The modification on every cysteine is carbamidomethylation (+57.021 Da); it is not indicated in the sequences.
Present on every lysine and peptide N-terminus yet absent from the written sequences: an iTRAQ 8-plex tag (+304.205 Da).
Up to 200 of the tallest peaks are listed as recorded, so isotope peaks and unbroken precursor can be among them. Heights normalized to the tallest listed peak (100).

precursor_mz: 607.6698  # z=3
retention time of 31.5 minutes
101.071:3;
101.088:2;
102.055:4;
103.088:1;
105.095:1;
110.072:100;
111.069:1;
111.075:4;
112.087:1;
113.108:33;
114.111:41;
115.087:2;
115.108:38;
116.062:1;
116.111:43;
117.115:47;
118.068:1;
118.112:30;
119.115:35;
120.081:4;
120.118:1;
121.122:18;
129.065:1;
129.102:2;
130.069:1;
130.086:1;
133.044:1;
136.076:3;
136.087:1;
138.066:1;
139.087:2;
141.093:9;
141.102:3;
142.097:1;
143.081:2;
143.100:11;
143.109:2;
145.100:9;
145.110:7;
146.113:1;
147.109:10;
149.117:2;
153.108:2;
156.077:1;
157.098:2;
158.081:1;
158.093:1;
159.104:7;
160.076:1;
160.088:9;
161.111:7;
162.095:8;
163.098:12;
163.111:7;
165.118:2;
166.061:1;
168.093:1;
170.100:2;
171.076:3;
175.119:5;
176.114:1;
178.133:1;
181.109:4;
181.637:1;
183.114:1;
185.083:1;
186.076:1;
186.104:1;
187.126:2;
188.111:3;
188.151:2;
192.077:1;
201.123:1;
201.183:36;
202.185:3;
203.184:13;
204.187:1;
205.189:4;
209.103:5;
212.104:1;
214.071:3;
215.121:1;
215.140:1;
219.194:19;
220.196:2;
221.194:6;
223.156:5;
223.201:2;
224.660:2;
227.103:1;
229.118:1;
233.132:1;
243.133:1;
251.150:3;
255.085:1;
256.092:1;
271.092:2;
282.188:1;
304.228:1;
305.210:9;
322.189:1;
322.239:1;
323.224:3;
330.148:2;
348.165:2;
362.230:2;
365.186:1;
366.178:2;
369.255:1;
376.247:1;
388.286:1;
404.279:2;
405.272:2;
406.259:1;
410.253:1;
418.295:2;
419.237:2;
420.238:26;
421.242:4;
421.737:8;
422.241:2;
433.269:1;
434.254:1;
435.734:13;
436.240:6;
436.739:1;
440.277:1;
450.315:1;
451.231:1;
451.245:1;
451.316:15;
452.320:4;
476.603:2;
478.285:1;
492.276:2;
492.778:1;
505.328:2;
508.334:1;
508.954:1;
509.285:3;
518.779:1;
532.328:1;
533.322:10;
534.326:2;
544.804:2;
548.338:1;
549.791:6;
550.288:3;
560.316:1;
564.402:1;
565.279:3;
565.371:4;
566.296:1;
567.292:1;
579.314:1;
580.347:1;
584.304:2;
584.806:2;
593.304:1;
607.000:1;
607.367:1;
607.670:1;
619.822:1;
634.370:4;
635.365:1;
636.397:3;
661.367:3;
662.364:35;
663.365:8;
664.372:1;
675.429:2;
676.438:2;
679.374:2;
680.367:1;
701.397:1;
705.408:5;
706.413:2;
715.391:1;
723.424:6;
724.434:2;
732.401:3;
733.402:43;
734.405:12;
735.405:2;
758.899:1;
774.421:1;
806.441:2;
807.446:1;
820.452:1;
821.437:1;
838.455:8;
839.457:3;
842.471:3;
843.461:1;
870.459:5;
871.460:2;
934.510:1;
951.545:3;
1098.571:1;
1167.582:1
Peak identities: 451.316 -> y1; 636.397 -> y3; 723.424 -> y4; 838.455 -> y5; 951.545 -> y6; 544.804 -> y7²⁺; 420.238 -> b1; 533.322 -> b2; 662.364 -> b3; 733.402 -> b4; 870.459 -> b5; 435.734 -> b5²⁺; 492.276 -> b6²⁺; 1098.571 -> b7; 549.791 -> b7²⁺; 593.304 -> b8²⁺; 548.338 -> y2-NH3; 820.452 -> y5-H2O; 821.437 -> y5-NH3; 934.510 -> y6-NH3; 715.391 -> b4-H2O; 1167.582 -> b8-H2O; 584.304 -> b8-H2O²⁺; 619.822 -> b9-H2O²⁺; 505.328 -> a2; 634.370 -> a3; 705.408 -> a4; 842.471 -> a5; 607.670 -> parent³⁺; 181.109 -> internal AH-CO; 201.123 -> internal ID-CO; 209.103 -> internal AH; 215.140 -> internal LE-CO; 223.156 -> internal HI-CO; 229.118 -> internal ID; 243.133 -> internal LE; 251.150 -> internal HI; 322.189 -> internal AHI; 366.178 -> internal HID; 451.231 -> internal LEAH; 102.055 -> E immonium; 110.072 -> H immonium; 305.210 -> intact tag; 113.108 -> tag reporter; 114.111 -> tag reporter; 115.108 -> tag reporter; 116.111 -> tag reporter; 117.115 -> tag reporter; 118.112 -> tag reporter; 119.115 -> tag reporter; 120.118 -> tag reporter; 121.122 -> tag reporter; 111.075 -> H immonium isotope; 421.242 -> b1 isotope; 422.241 -> b1 2nd isotope; 436.240 -> b5²⁺ isotope; 436.739 -> b5²⁺ 2nd isotope; 452.320 -> y1 isotope; 492.778 -> b6²⁺ isotope; 534.326 -> b2 isotope; 550.288 -> b7²⁺ isotope; 584.806 -> b8-H2O²⁺ isotope; 663.365 -> b3 isotope; 664.372 -> b3 2nd isotope; 706.413 -> a4 isotope; 724.434 -> y4 isotope; 734.405 -> b4 isotope; 735.405 -> b4 2nd isotope; 839.457 -> y5 isotope; 871.460 -> b5 isotope
Hits:
1. DLEAHIDSANK (high, 99%)
Modified residues: only the fixed ones
Chemical formula: C64[13C]14H129N21[15N]2O26
Calculated mass: 1819.9890 Da
Mass error: -0.8 ppm
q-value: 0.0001
Taxon: Homo sapiens

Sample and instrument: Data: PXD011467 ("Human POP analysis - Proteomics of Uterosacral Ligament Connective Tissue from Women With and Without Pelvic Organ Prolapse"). The biological material was derived from Homo sapiens. The sample: material: uterosacral ligament connective tissue. The enzyme used for digestion was trypsin. Spectrometer: Q Exactive.